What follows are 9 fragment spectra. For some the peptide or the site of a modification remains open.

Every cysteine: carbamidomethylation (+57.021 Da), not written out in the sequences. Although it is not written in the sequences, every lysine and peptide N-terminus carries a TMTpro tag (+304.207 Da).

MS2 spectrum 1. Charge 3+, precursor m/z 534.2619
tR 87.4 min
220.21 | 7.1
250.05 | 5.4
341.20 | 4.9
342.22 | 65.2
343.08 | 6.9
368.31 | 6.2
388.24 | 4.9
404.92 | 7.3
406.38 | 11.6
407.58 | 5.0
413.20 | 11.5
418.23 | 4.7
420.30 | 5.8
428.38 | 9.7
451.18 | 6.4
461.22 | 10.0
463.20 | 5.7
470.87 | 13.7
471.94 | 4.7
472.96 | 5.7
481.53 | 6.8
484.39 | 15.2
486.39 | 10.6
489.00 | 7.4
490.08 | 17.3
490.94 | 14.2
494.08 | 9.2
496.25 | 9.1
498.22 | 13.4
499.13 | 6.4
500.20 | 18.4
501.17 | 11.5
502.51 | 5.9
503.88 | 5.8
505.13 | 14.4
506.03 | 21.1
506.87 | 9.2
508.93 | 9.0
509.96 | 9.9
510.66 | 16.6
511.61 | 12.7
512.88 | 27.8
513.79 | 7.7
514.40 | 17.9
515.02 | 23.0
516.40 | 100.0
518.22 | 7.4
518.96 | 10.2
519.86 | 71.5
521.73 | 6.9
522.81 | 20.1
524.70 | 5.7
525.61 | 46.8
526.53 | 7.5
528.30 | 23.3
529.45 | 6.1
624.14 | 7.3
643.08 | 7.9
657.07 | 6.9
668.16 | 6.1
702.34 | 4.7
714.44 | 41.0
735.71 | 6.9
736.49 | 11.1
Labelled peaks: -
Peptide: not identified
Observed mass: 1599.764 Da

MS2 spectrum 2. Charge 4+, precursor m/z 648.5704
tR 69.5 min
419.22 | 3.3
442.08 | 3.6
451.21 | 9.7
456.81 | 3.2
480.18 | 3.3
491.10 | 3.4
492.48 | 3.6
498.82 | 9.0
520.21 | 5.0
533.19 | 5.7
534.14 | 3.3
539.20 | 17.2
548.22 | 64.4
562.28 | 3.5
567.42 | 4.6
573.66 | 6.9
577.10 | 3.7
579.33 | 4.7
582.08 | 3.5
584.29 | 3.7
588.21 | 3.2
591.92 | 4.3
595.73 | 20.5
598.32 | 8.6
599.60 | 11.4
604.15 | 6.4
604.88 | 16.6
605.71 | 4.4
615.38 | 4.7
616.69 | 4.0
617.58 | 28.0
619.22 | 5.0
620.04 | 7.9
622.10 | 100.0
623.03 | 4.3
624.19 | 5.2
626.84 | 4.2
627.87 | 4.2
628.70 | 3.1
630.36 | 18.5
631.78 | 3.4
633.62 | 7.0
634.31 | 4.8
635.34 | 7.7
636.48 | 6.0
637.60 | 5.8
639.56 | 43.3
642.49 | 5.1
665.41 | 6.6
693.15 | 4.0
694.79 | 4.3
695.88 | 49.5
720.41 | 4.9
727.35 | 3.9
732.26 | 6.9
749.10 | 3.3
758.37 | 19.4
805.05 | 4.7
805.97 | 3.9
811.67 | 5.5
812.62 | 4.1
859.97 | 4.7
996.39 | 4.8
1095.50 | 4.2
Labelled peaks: -
Peptide: no reliable match
Observed mass: 2590.252 Da

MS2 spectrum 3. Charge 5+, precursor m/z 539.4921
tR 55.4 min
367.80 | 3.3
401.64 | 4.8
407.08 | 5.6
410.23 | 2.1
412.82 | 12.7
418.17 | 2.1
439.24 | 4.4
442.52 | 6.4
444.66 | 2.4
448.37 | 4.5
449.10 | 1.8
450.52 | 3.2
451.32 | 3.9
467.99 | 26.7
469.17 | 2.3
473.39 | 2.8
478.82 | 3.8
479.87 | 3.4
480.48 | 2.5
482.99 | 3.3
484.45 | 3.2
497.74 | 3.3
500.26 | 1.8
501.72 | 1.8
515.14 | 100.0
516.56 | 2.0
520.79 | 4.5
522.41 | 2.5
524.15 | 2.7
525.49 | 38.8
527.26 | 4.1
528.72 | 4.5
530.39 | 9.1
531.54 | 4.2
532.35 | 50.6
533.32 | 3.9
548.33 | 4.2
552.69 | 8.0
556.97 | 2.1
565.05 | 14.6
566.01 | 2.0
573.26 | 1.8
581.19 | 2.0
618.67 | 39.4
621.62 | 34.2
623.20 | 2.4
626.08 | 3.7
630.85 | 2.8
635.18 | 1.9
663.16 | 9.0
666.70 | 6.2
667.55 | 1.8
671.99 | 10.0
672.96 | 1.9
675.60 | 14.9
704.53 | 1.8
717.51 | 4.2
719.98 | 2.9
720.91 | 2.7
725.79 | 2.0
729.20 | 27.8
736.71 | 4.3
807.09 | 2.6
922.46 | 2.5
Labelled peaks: -
Peptide: no confident match
Observed mass: 2692.424 Da

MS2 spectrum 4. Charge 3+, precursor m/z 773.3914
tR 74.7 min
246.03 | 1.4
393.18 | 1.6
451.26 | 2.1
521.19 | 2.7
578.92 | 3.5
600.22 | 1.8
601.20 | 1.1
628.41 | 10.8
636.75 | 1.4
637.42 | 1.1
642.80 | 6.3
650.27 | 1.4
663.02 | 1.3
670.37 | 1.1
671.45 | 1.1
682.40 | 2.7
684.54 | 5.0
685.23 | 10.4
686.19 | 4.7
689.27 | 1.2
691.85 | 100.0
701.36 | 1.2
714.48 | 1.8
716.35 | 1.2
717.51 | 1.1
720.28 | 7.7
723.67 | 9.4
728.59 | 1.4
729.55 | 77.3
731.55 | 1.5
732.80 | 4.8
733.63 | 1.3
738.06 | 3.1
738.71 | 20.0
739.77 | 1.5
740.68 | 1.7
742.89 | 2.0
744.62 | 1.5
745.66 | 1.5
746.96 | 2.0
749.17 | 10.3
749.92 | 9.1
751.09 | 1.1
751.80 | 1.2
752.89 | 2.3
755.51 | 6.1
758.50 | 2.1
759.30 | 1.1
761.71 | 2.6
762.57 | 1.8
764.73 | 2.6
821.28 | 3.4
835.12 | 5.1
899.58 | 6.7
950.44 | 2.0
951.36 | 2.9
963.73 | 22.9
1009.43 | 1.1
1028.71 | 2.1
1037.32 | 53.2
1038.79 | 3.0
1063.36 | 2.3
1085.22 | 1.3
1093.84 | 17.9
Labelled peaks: -
Peptide: unknown
Observed mass: 2317.152 Da

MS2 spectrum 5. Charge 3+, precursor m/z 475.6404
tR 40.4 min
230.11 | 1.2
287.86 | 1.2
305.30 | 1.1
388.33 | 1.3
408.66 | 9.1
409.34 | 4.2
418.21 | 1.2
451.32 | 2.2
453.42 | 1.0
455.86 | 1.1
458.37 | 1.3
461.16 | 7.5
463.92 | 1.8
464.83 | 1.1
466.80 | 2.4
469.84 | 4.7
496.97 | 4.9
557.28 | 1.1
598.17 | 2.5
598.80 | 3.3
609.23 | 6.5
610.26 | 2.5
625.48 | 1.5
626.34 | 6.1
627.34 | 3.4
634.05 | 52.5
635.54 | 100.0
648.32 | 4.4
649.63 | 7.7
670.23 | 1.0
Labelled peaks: 451.32 is y1; 609.23 is y3; 408.66 is b4++; 469.84 is precursor-H2O+++; 610.26 is y3 iso1
Peptide: IRIEGTK
Reliability: weak, 40%
Observed mass: 1423.899 Da

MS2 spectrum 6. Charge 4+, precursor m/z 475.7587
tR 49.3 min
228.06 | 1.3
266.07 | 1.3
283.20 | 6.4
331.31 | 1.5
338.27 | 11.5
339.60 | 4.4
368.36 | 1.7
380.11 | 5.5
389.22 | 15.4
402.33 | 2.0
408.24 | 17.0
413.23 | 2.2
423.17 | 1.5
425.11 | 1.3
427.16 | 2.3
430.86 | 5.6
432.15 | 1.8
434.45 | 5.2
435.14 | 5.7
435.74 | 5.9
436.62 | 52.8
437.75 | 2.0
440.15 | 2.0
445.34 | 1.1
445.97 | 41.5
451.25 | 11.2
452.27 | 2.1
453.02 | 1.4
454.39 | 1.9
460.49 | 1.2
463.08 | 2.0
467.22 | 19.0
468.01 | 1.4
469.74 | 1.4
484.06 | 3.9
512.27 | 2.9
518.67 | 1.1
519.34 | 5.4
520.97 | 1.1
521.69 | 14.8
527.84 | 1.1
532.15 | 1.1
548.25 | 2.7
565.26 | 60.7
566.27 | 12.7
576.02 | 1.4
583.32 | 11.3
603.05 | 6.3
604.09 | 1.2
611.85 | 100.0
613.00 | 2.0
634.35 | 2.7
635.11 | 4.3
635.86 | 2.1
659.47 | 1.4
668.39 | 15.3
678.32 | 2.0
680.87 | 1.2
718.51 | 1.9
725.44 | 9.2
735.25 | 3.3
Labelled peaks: 338.27 is y2; 451.25 is y3; 565.26 is y4; 678.32 is y5; 519.34 is b6++; 583.32 is b7++; 389.22 is b7+++; 611.85 is b8++; 408.24 is b8+++; 668.39 is b9++; 445.97 is b9+++; 725.44 is b10++; 521.69 is b11+++; 548.25 is y4-NH3; 452.27 is y3 iso1; 566.27 is y4 iso1
Peptide: HFHVPDQGINIYR
Reliability: strong, 95%
Theoretical neutral mass: 1899.0076 Da
Observed mass: 1899.006 Da
Order not shown by the fragments: H1-D6, Y12-R13

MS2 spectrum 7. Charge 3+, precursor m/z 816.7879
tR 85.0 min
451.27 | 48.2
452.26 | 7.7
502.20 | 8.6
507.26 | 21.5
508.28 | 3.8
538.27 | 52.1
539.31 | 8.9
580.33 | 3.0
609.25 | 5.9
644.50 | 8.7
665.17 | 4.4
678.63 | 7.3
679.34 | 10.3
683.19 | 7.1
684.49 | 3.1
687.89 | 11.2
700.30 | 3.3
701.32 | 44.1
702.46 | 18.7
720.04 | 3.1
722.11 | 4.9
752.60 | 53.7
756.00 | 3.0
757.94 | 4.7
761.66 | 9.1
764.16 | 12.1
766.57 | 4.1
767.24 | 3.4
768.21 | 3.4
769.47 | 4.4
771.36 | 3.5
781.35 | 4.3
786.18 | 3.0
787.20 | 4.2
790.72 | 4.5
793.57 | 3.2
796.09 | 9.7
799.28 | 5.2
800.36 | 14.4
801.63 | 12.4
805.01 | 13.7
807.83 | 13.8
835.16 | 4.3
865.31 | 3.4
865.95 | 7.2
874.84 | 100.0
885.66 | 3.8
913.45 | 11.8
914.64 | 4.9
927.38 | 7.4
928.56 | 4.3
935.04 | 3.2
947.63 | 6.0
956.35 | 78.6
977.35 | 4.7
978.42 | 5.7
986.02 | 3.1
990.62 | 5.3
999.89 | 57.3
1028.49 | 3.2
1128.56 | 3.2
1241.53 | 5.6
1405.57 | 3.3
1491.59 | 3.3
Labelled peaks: -
Peptide: no reliable match
Observed mass: 2447.342 Da

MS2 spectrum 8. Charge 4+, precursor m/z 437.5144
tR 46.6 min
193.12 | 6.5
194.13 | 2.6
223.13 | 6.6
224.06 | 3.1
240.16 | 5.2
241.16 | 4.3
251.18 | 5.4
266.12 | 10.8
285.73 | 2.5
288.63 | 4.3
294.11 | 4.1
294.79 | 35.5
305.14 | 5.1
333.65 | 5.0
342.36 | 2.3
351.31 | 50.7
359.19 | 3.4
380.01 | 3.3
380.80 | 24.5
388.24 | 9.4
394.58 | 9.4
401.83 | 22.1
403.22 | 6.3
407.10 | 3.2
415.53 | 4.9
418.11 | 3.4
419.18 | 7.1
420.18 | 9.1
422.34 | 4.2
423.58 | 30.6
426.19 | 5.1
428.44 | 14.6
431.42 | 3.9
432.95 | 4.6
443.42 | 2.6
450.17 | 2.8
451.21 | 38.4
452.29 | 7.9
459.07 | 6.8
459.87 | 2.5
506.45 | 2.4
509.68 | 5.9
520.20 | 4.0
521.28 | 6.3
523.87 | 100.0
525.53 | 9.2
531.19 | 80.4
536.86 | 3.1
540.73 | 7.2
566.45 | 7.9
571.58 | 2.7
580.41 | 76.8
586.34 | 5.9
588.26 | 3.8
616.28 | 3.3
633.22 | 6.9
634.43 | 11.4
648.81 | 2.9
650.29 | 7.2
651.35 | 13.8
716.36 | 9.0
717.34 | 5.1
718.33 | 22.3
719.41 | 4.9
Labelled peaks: 451.21 is y1; 294.79 is y2++; 351.31 is y3++; 420.18 is b1; 394.58 is b4++; 523.87 is b6++; 580.41 is b7++; 452.29 is y1 iso1
Peptide: DRVLEELHK
Reliability: strong, 95%
Theoretical neutral mass: 1746.0285 Da
Observed mass: 1746.028 Da
Order not shown by the fragments: R2-L4

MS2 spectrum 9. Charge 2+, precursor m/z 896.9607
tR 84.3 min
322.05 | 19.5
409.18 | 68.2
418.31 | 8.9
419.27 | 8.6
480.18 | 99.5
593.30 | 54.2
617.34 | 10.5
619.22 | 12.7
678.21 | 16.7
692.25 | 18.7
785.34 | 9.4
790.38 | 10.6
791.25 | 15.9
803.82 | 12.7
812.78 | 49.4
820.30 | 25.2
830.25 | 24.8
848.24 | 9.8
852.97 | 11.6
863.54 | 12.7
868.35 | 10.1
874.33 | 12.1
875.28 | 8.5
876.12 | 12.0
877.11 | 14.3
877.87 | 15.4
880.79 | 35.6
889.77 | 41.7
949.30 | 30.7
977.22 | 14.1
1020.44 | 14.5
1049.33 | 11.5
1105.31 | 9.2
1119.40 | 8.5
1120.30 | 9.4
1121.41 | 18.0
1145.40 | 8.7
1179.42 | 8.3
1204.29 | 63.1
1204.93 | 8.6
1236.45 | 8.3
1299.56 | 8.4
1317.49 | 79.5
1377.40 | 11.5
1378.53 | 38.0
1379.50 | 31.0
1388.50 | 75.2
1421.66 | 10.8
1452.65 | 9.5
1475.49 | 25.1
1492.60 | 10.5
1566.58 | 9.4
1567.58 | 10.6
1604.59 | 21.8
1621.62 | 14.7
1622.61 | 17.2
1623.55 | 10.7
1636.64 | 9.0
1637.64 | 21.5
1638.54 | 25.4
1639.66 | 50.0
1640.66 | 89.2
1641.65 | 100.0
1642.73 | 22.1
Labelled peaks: -
Peptide: none found
Observed mass: 1791.907 Da

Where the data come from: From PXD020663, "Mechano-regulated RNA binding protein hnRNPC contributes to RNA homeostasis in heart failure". Species of origin: Homo sapiens. The study asks how extracellular matrix remodelling in heart failure changes the RNA-binding protein hnRNPC, its localisation to the sarcomeric Z-disk, and alternative splicing. The proteomics part uses hnRNPC immunoprecipitation and TMT-labelled quantitative proteomics. Proteolysis was carried out with trypsin. Setup: Orbitrap Fusion Lumos, CID. Fragment masses are of low resolution, good to about 0.5 m/z.